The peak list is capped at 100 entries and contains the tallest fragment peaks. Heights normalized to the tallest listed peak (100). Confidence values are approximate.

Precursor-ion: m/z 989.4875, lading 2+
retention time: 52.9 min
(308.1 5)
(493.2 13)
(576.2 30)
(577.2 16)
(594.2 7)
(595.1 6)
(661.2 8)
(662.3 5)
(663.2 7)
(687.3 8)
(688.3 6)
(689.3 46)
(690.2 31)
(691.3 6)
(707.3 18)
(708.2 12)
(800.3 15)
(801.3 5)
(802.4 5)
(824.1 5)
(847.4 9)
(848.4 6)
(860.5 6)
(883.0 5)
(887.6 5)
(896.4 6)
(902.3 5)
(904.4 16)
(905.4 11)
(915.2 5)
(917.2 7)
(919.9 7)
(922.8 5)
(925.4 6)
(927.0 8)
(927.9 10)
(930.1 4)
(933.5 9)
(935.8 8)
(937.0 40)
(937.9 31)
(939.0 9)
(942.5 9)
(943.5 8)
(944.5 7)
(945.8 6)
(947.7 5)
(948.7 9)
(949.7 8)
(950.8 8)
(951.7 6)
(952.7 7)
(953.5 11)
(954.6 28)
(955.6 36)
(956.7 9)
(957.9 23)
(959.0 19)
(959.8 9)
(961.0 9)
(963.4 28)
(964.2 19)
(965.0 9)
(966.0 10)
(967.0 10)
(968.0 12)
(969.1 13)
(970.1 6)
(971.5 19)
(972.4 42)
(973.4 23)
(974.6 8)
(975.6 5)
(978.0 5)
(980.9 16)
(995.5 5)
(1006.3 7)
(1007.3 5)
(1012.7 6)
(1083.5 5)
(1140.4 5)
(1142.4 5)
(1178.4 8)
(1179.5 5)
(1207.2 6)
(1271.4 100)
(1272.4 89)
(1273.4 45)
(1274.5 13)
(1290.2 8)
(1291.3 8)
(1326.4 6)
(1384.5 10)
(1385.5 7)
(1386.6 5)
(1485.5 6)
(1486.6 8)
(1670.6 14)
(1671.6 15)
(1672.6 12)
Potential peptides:
  [+57.0215]-IHGQTIPSDGDIFTYTR	high
PTMs: carbamidomethylation on the N-terminus; Formula: C87H132N24O29; Intensity explained: 37%; Bonds covered: 8 of 16; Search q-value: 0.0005; Neutral mass: 1976.960 Da
What each peak is: {"687.3": "y5", "800.3": "y6", "972.4": "y8", "1271.4": "y11", "1384.5": "y12", "1670.6": "y15", "904.4": "y16++", "308.1": "b2", "493.2": "b4", "594.2": "b5", "707.3": "b6", "1006.3": "b9", "1178.4": "b11", "576.2": "b5-H2O", "689.3": "b6-H2O", "801.3": "y6 13C", "973.4": "y8 13C", "1007.3": "b9 13C", "1179.5": "b11 13C", "1272.4": "y11 13C", "1385.5": "y12 13C", "1671.6": "y15 13C"}

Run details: Sample details: material: liver. Proteolysis was carried out with trypsin. Acquired with CID fragmentation. Low-resolution MS/MS; allow 0.5 m/z on fragment masses.